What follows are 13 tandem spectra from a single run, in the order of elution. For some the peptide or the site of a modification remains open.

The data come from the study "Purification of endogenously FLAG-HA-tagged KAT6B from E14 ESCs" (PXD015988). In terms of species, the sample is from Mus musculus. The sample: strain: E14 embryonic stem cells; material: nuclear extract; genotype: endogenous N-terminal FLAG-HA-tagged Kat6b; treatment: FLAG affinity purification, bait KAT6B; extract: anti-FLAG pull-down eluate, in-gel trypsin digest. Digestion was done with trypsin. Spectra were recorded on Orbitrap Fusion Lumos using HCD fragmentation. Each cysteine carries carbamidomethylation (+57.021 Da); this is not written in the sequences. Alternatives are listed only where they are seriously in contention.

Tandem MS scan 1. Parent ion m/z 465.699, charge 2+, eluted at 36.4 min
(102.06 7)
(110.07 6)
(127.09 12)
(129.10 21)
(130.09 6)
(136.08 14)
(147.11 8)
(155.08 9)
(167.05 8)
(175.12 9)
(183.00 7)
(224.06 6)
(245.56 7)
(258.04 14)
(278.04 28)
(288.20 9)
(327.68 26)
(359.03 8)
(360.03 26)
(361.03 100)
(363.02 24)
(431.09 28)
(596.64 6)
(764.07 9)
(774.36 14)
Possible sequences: unknown

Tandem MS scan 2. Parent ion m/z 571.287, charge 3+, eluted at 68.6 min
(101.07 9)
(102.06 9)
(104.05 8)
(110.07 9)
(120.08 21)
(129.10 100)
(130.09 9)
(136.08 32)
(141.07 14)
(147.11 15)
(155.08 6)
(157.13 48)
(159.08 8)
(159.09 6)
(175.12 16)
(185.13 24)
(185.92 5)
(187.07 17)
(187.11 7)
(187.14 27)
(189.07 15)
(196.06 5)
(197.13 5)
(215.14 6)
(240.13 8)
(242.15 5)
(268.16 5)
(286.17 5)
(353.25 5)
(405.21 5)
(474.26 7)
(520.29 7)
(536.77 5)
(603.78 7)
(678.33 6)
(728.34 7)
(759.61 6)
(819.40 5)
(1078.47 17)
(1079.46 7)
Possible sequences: no peptide assigned

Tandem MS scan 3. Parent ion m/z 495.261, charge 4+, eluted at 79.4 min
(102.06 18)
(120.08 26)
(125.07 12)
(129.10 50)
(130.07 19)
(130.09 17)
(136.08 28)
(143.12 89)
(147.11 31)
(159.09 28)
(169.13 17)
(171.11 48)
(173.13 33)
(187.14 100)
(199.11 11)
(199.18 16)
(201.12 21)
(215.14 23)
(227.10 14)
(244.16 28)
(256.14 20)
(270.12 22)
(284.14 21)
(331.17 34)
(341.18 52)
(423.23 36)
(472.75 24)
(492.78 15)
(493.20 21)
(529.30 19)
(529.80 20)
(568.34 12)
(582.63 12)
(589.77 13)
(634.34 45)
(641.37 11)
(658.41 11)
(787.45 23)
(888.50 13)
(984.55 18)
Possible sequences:
1. MGRMLGSAFPETVNNLLK [35%]
Peak labels: 102.06 immonium E; 120.08 immonium F; 129.10 y1-H2O; 130.09 y1-NH3; 147.11 y1; 187.14 y3++; 244.16 y4++

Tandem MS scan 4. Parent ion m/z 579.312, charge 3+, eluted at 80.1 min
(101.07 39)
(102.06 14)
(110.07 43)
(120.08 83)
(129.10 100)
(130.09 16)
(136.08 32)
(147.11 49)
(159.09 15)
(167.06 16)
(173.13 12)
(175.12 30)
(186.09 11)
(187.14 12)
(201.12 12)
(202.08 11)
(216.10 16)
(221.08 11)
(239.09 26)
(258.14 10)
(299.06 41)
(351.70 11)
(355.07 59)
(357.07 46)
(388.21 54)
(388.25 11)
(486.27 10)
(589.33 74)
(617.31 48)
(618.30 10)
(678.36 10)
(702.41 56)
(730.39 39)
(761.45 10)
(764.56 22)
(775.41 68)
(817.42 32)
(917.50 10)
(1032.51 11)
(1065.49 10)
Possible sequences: no reliable match

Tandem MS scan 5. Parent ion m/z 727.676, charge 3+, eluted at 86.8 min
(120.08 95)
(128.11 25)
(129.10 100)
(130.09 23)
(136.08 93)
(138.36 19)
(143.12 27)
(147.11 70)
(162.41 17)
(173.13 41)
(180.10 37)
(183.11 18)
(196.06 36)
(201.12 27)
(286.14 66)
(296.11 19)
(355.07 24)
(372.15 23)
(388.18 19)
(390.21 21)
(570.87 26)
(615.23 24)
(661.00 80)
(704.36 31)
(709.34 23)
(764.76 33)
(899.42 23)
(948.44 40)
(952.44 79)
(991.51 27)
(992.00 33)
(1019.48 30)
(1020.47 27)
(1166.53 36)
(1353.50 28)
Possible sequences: no confident match

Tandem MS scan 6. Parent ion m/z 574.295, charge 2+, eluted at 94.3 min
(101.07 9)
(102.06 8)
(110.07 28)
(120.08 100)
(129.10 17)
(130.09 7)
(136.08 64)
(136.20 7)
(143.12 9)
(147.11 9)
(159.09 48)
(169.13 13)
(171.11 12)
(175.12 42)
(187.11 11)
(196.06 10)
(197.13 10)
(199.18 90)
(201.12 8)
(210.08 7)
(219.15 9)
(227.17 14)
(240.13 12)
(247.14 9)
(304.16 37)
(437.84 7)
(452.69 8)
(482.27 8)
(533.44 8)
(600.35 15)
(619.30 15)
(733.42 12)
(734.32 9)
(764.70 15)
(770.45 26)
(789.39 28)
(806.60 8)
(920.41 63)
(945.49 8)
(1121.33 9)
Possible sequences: not identified

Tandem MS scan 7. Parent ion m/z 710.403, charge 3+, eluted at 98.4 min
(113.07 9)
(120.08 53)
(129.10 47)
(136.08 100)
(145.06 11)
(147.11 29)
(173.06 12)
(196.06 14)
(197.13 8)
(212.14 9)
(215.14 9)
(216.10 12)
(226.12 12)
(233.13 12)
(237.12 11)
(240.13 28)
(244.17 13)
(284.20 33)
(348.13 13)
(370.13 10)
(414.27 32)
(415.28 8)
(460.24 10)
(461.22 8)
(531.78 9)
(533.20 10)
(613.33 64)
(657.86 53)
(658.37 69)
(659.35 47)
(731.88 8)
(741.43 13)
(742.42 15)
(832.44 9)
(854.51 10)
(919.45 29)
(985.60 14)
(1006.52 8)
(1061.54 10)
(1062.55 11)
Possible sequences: unknown

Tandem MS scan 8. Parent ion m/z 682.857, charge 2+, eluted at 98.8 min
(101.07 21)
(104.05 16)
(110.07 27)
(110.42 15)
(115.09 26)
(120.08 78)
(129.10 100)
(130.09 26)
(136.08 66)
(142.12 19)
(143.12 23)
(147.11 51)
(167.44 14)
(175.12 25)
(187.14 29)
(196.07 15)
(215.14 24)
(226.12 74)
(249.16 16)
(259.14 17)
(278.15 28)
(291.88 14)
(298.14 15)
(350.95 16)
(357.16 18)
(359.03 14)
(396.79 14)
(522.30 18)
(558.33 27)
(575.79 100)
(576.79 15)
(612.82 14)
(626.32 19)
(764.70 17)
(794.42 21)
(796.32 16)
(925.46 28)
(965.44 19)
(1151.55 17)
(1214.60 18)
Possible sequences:
1. LTPQMFQQLMK [90%]
Matched intensity: 49%
From protein: Eukaryotic translation initiation factor 4 gamma 1 (Eif4g1, Q6NZJ6)
Order taken from the database: P3-Q4, F6-L9
Peak labels: 101.07 immonium Q; 104.05 immonium M; 120.08 immonium F; 129.10 y1-H2O; 130.09 y1-NH3; 147.11 y1; 187.14 a2; 215.14 b2; 278.15 y2; 357.16 int PQM; 575.79 y9++; 626.32 y10++; 794.42 y6; 925.46 y7

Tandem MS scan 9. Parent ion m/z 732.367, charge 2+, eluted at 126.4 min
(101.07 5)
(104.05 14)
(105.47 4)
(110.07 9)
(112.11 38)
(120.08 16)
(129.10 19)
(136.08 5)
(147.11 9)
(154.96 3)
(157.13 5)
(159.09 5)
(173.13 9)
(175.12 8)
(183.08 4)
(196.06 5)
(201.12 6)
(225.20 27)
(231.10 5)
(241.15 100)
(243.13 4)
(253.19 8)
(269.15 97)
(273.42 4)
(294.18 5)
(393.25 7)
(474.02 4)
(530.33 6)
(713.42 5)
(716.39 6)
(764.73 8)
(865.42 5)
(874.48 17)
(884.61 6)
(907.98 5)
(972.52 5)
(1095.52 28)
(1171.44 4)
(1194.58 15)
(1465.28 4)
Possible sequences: unidentified

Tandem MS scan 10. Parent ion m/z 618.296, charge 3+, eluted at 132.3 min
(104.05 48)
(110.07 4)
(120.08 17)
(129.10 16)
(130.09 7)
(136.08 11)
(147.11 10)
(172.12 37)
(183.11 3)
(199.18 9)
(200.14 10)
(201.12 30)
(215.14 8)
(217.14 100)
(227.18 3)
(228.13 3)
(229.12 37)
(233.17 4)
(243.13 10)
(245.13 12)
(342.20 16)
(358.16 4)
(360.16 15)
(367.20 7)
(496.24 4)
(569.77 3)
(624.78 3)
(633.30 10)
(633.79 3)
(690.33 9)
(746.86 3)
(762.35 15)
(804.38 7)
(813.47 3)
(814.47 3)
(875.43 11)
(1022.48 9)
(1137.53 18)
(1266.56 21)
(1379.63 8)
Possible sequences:
1. MLDLLEDFLEHEGYK selected as M+1 [90%]
Matched intensity: 87%
Order taken from the database: M1-L2, G13-Y14
Peak labels: 104.05 immonium M; 110.07 immonium H; 120.08 immonium F; 129.10 y1-H2O; 130.09 y1-NH3; 136.08 immonium Y; 147.11 y1; 199.18 int LL-CO; 201.12 int LD-CO; 215.14 int LE-CO; 217.14 a2; 227.18 int LL; 229.12 int LD; 243.13 int LE; 245.13 b2; 342.20 int LDL; 358.16 int LED; 360.16 b3; 367.20 y3; 496.24 y4; 624.78 y10-H2O++; 633.30 y5; 633.79 y10++; 690.33 y11++; 746.86 y12++; 762.35 y6; 804.38 y13++; 875.43 y7; 1022.48 y8; 1137.53 y9; 1266.56 y10

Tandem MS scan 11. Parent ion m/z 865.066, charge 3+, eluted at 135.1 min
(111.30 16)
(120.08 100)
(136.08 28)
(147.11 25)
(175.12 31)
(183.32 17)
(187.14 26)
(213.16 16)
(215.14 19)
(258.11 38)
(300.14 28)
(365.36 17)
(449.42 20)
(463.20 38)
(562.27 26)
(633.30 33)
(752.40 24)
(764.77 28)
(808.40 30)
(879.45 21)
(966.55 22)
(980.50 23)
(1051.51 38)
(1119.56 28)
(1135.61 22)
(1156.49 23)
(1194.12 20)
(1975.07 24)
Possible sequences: no confident match

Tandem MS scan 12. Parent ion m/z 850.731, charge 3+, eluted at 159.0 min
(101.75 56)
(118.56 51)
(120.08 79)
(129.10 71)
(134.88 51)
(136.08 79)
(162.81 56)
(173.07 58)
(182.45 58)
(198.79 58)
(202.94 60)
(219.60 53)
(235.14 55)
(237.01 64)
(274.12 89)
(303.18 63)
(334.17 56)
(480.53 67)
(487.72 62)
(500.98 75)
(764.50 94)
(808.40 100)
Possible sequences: no reliable match

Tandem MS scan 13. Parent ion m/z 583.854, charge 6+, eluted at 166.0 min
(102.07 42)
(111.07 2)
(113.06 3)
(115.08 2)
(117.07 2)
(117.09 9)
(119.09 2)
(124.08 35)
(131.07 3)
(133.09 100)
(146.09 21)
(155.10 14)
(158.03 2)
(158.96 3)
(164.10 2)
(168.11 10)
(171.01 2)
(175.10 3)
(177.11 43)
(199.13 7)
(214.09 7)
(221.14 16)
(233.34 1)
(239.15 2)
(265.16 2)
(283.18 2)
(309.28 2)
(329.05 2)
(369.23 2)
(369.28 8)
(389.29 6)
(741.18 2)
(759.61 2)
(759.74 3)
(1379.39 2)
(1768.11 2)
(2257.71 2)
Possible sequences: unidentified